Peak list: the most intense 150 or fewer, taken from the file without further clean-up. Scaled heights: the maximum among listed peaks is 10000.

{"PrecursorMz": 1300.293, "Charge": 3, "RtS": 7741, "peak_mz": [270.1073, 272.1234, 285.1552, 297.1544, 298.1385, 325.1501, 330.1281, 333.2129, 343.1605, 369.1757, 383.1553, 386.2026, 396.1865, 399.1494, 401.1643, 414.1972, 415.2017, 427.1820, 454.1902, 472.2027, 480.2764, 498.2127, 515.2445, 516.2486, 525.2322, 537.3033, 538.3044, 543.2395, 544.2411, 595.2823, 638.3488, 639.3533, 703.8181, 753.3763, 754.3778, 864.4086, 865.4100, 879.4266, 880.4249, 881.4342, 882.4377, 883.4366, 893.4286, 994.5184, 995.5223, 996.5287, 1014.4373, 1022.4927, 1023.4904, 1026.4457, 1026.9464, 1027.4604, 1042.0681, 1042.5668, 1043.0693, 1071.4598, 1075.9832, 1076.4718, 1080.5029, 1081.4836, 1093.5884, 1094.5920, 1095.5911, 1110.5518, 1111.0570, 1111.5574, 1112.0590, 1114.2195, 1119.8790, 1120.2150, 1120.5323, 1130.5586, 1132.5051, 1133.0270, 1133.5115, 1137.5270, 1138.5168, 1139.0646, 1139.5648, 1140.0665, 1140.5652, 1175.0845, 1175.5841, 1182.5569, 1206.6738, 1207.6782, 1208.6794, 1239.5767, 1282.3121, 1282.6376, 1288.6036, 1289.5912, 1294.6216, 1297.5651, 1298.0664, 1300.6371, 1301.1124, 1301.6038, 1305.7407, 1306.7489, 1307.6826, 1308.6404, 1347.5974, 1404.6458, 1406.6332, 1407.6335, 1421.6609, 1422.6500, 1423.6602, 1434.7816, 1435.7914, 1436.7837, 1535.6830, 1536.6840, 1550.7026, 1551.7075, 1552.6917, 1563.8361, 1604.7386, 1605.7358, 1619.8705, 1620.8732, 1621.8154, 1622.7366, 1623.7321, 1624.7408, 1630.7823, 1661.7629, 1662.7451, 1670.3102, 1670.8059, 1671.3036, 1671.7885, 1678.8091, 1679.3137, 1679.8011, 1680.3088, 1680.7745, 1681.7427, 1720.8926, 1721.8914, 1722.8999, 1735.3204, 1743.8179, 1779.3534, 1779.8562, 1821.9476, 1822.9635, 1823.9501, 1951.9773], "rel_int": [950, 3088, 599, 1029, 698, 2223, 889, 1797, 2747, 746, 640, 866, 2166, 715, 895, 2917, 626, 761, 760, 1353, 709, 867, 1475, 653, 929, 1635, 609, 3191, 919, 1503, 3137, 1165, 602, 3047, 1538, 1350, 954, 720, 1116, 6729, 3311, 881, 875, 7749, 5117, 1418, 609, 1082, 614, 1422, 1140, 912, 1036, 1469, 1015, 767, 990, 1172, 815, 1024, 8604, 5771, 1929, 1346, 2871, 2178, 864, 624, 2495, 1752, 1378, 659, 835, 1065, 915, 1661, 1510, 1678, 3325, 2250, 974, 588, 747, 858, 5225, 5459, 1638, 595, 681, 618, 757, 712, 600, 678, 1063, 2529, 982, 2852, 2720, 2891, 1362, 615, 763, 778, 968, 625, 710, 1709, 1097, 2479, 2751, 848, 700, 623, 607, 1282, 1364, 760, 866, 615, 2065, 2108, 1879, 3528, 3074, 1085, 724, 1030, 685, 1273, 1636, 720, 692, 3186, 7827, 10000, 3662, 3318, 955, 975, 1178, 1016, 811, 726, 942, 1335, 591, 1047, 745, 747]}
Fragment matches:
y3 333.2129
y4 480.2764
y5 537.3033
y6 638.3488
y7 753.3763
y8 881.4342
y9 994.5184
y10 1093.5884
y11 1206.6738
y12 1305.7407
y13 1434.7816
y15 1619.8705
y17 1821.9476
y21 2+ 1110.5518
y22 2+ 1139.0646
y32 2+ 1678.8091
b3 272.1234
b4 343.1605
b5 414.1972
b6 543.2395
b10 1022.4927
b11 1137.5270
b14 1422.6500
b16 1622.7366
b26 2+ 1297.5651
y8-NH3 864.4086
y22-NH3 2+ 1130.5586
y32-NH3 2+ 1670.3102
b4-H2O 325.1501
b5-H2O 396.1865
b6-H2O 525.2322
b14-H2O 1404.6458
a5 386.2026
a6 515.2445
precursor-NH3 3+ 1294.6216
int PGD 270.1073
int AAAA 285.1552
int AEP 298.1385
int AAEP 369.1757
int PGDE 399.1494
int N(deam)GLD 401.1643
int PPREN(deam) 595.2823
b5 isotope 415.2017
a6 isotope 516.2486
y5 isotope 538.3044
b6 isotope 544.2411
y6 isotope 639.3533
y7 isotope 754.3778
y8-NH3 isotope 865.4100
y8 isotope 882.4377
y8 2nd isotope 883.4366
y9 isotope 995.5223
y9 2nd isotope 996.5287
b10 isotope 1023.4904
y10 isotope 1094.5920
y10 2nd isotope 1095.5911
y21 2+ isotope 1111.0570
y21 2+ 2nd isotope 1111.5574
y21 2+ 3rd isotope 1112.0590
y22 2+ isotope 1139.5648
y22 2+ 2nd isotope 1140.0665
y22 2+ 3rd isotope 1140.5652
y11 isotope 1207.6782
y11 2nd isotope 1208.6794
b26 2+ isotope 1298.0664
y12 isotope 1306.7489
b14 isotope 1423.6602
y13 isotope 1435.7914
y13 2nd isotope 1436.7837
y15 isotope 1620.8732
b16 isotope 1623.7321
b16 2nd isotope 1624.7408
y32-NH3 2+ isotope 1670.8059
y32-NH3 2+ 2nd isotope 1671.3036
y32 2+ isotope 1679.3137
y32 2+ 2nd isotope 1679.8011
y32 2+ 3rd isotope 1680.3088
y17 isotope 1822.9635
First choice: EAAAAEPPREN(deam)GLDEAGPGDETTGQEVIVIQDTGFSVK
Est. probability: 98%
Mods: deamidation on N11
Theoretical neutral mass: 3897.8392 Da
Order taken from the database: E1-A3, P7-E10, G12-D14, E15-A16, P18-E21, G24-Q25, S36-K38

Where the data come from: Organisms in this study: Homo sapiens and Mus musculus. Protease used: trypsin. Mass spectrometer used: Q Exactive.